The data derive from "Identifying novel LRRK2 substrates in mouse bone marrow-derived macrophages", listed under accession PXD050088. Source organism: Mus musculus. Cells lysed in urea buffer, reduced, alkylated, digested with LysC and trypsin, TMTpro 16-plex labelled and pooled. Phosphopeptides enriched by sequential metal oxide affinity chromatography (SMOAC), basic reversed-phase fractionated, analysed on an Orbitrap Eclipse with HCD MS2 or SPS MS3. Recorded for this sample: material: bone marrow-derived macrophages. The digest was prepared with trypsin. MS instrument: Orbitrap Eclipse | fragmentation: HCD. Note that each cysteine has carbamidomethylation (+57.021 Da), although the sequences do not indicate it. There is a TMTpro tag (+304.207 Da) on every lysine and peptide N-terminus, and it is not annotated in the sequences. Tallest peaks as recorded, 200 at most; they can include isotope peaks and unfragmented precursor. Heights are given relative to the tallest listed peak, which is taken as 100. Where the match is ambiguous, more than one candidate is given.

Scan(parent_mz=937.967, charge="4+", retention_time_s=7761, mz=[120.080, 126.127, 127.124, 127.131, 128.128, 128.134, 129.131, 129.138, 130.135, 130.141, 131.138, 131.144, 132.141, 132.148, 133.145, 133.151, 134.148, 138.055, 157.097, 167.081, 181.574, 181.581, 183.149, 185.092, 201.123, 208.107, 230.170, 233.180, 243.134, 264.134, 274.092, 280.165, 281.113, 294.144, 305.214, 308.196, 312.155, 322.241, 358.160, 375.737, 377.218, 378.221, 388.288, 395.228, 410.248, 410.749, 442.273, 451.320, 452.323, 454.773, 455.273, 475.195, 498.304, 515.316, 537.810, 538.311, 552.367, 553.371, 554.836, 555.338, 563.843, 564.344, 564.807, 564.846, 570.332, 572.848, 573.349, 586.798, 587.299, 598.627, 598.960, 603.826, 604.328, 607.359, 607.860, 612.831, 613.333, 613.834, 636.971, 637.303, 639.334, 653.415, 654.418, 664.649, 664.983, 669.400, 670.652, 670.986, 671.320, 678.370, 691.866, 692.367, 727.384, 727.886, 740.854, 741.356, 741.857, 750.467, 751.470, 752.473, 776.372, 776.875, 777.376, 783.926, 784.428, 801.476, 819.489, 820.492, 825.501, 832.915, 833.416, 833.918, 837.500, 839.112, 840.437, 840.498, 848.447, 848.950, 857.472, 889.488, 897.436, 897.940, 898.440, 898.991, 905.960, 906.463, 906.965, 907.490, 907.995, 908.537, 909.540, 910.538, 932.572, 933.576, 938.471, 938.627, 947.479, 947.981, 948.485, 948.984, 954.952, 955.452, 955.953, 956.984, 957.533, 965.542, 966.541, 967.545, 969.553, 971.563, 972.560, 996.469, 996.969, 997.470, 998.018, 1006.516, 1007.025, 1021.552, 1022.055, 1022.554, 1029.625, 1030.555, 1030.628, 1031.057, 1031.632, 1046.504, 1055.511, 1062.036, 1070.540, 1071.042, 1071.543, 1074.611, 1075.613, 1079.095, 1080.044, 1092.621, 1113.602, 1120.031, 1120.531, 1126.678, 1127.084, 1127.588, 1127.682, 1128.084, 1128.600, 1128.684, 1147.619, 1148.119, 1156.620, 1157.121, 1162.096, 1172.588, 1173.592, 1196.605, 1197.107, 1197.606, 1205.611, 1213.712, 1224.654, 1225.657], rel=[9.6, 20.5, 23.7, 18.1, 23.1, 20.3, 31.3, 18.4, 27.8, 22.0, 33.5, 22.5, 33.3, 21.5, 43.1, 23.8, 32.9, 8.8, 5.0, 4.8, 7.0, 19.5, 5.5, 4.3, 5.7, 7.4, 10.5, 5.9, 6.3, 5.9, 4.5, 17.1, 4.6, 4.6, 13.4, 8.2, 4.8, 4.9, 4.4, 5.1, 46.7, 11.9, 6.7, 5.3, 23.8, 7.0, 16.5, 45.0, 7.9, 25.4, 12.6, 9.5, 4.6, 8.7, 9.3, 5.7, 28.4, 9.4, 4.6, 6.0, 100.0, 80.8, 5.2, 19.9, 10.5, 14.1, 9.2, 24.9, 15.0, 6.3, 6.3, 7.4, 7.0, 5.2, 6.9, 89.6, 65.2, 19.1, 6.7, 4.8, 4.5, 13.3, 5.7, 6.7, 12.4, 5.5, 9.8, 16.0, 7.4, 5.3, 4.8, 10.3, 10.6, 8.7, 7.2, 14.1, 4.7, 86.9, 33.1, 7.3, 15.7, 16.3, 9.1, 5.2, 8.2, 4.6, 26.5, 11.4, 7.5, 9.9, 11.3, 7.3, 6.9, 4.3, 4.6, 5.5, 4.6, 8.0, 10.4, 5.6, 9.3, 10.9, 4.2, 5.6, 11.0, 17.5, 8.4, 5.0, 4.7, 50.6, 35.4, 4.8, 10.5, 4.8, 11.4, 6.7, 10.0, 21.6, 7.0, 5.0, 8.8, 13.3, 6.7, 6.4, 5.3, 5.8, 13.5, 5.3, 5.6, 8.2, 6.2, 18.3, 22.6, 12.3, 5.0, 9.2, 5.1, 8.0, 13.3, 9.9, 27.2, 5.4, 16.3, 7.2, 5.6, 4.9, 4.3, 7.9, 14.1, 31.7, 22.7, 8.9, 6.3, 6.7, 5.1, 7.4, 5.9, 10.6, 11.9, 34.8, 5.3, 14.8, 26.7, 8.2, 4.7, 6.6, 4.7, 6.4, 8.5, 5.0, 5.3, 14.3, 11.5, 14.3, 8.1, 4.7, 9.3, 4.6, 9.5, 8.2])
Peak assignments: 451.320 is y1 +K, 552.367 is y2 +T, 653.415 is y3 +T, 750.467 is y4 +P, 375.737 is y4^2+, 1030.555 is y6 +LS[Phospho], 1224.654 is y8 +PP, 612.831 is y8^2+, 442.273 is b1 +H, 570.332 is b2 +Q, 669.400 is b3 +V, 825.501 is b4 +R, 1006.516 is b5 +T[Phospho], 740.854 is b9^2+, 776.372 is b10^2+ +A, 832.915 is b11^2+ +L, 897.436 is b12^2+ +E, 598.627 is b12^3+, 954.952 is b13^2+ +D, 636.971 is b13^3+, 670.652 is b14^3+ +T, 819.489 is y5-H3PO4, 410.248 is y5-H3PO4^2+, 932.572 is y6-H3PO4, 1029.625 is y7-H3PO4, 515.316 is y7-H3PO4^2+, 1126.678 is y8-H3PO4, 563.843 is y8-H3PO4^2+, 603.826 is y8-H2O^2+, 1213.712 is y9-H3PO4, 607.359 is y9-H3PO4^2+, 908.537 is b5-H3PO4, 454.773 is b5-H3PO4^2+, 1172.588 is b7-H3PO4, 586.798 is b7-H3PO4^2+, 691.866 is b9-H3PO4^2+, 727.384 is b10-H3PO4^2+, 783.926 is b11-H3PO4^2+, 848.447 is b12-H3PO4^2+, 905.960 is b13-H3PO4^2+, 996.469 is b14-H2O^2+, 1070.540 is b16-H3PO4^2+, 1127.084 is b17-H3PO4^2+, 157.097 is int SP-CO, 167.081 is int SP-H2O, 185.092 is int SP, 201.123 is int TV, 243.134 is int LE, 308.196 is int PPL, 358.160 is int LED, 395.228 is int SPPL, 475.195 is int PS[Phospho]PL, 639.334 is int PLALED, 305.214 is intact tag, 126.127 is tag reporter, 127.124 is tag reporter, 127.131 is tag reporter, 128.128 is tag reporter, 128.134 is tag reporter, 129.131 is tag reporter, 129.138 is tag reporter, 130.135 is tag reporter, 130.141 is tag reporter, 131.138 is tag reporter, 131.144 is tag reporter, 132.141 is tag reporter, 132.148 is tag reporter, 133.145 is tag reporter, 133.151 is tag reporter, 134.148 is tag reporter, 410.749 is y5-H3PO4^2+ M+1, 452.323 is y1 M+1, 455.273 is b5-H3PO4^2+ M+1, 553.371 is y2 M+1, 564.344 is y8-H3PO4^2+ M+1, 564.846 is y8-H3PO4^2+ M+2, 587.299 is b7-H3PO4^2+ M+1, 598.960 is b12^3+ M+1, 604.328 is y8-H2O^2+ M+1, 607.860 is y9-H3PO4^2+ M+1, 613.333 is y8^2+ M+1, 613.834 is y8^2+ M+2, 637.303 is b13^3+ M+1, 654.418 is y3 M+1, 670.986 is b14^3+ M+1, 671.320 is b14^3+ M+2, 727.886 is b10-H3PO4^2+ M+1, 751.470 is y4 M+1, 752.473 is y4 M+2, 776.875 is b10^2+ M+1, 777.376 is b10^2+ M+2, 784.428 is b11-H3PO4^2+ M+1, 820.492 is y5-H3PO4 M+1, 833.416 is b11^2+ M+1, 833.918 is b11^2+ M+2, 848.950 is b12-H3PO4^2+ M+1, 897.940 is b12^2+ M+1, 898.440 is b12^2+ M+2, 906.463 is b13-H3PO4^2+ M+1, 906.965 is b13-H3PO4^2+ M+2, 909.540 is b5-H3PO4 M+1, 910.538 is b5-H3PO4 M+2, 933.576 is y6-H3PO4 M+1, 955.452 is b13^2+ M+1, 955.953 is b13^2+ M+2, 996.969 is b14-H2O^2+ M+1, 997.470 is b14-H2O^2+ M+2, 1030.628 is y7-H3PO4 M+1, 1031.632 is y7-H3PO4 M+2, 1071.042 is b16-H3PO4^2+ M+1, 1071.543 is b16-H3PO4^2+ M+2, 1127.682 is y8-H3PO4 M+1, 1128.684 is y8-H3PO4 M+2, 1173.592 is b7-H3PO4 M+1, 1225.657 is y8 M+1
Top candidate: HQVRT[Phospho]PS[Phospho]PLALEDTVELSSPPLS[Phospho]PTTK
Assignment confidence: fairly confident
Alternatives: -
Theoretical neutral mass: 3747.8424 Da | Share of listed intensity explained: 74% | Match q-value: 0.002 | Species: Mus musculus